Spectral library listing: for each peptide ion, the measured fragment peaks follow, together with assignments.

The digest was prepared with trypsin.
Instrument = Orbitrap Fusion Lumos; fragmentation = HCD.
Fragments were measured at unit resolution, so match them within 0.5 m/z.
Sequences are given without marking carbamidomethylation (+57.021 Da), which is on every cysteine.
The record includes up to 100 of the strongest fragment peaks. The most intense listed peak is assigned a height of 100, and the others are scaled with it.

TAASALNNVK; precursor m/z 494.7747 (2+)
159.08|8
172.37|7
173.07|67 = b2
174.09|7
175.14|5
185.14|6
186.09|7
197.17|7
199.17|8
201.18|6
212.08|8
214.14|5
229.13|7
231.20|6
233.21|8
234.20|6
235.21|8
242.17|12
244.12|20 = b3
253.16|7
261.14|6
263.10|12
272.24|6
282.09|5
313.13|9 = b4-H2O
331.25|5 = b4
343.20|5 = y3-NH3
348.26|5
355.20|5
356.98|6
360.28|9 = y3
366.31|5
371.33|6
373.22|6
381.28|5
389.30|10
396.22|6
399.57|6
413.32|7
435.31|6
445.28|6
447.98|5
449.20|7
450.43|6
451.25|7
453.50|6
454.30|7
456.64|9
457.37|12 = y4-NH3
459.47|5
460.32|7
462.97|36
463.93|8
466.09|8
467.35|7
468.39|12
474.31|20 = y4
475.33|7 = y4 iso1
476.41|9
477.31|12
483.18|6
485.58|11
486.41|16
489.37|5
500.39|16
512.30|5
524.98|5
547.36|8
554.31|6
556.62|9
582.35|6
587.37|32 = y5
588.36|9 = y5 iso1
599.44|8
614.40|12
649.92|13
658.44|37 = y6
659.39|15 = y6 iso1
661.36|6
662.35|6
670.46|7
698.55|5
727.42|5 = y7-H2O
728.41|9 = y7-NH3
739.42|6
745.46|70 = y7
746.43|30 = y7 iso1
748.41|10
788.43|6
798.48|7 = y8-H2O
799.51|11 = y8-NH3
816.50|100 = y8
817.49|42 = y8 iso1
818.20|6
825.43|6 = b9-NH3
826.46|6
848.42|6
887.53|10 = y9
935.49|7
999.57|5
Confidence in the match: 99%

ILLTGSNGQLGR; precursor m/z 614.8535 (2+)
171.18|16
181.17|16
187.26|13
199.16|70 = a2
200.19|6
201.15|4
215.24|11 = y2-NH3
218.20|9
226.50|6
227.25|51 = b2
228.20|7
232.16|6 = y2
243.14|8
260.18|41
294.27|9
312.28|6 = a3
328.28|4 = y3-NH3
331.23|7
332.27|7
340.26|8 = b3
341.24|4
345.28|5 = y3
357.32|4
373.29|12
374.23|20
385.34|4
395.29|4
413.29|6 = a4
427.40|5
432.34|14
436.50|5
441.33|9 = b4
444.32|9
445.33|31 = y9(2+)
450.34|4
469.26|6
470.28|4
472.49|4
473.35|47 = y4
483.48|4
487.24|4
492.74|7
493.42|6
500.36|7
501.63|7
525.31|4
527.31|5
530.38|10 = y5
531.46|4 = y5 iso1
540.39|9
544.38|11
549.49|10 = y11-H2O(2+)
557.39|29 = a6
558.39|10
570.37|6
582.34|4
588.45|17
596.52|4
597.45|6
605.80|4
606.58|8
644.47|12 = y6
672.42|24
673.39|8
683.45|6
701.47|4
703.49|9
731.47|14 = y7
732.45|6 = y7 iso1
771.49|5 = y8-NH3
785.48|19
786.48|8
788.50|70 = y8
789.49|24 = y8 iso1
817.56|16
827.52|5
856.56|33
857.53|17
871.46|5 = y9-H2O
872.46|6 = y9-NH3
881.50|8
889.56|100 = y9
890.54|42 = y9 iso1
899.52|8
900.52|5
918.56|44
919.50|5
969.56|34
970.56|15
984.56|9 = y10-H2O
985.57|7
1002.61|88 = y10
1003.58|39 = y10 iso1
1013.60|4
1031.64|29
1032.57|5
1080.57|4
1115.64|11 = y11
1116.65|5 = y11 iso1
1132.67|26
Confidence in the match: 99%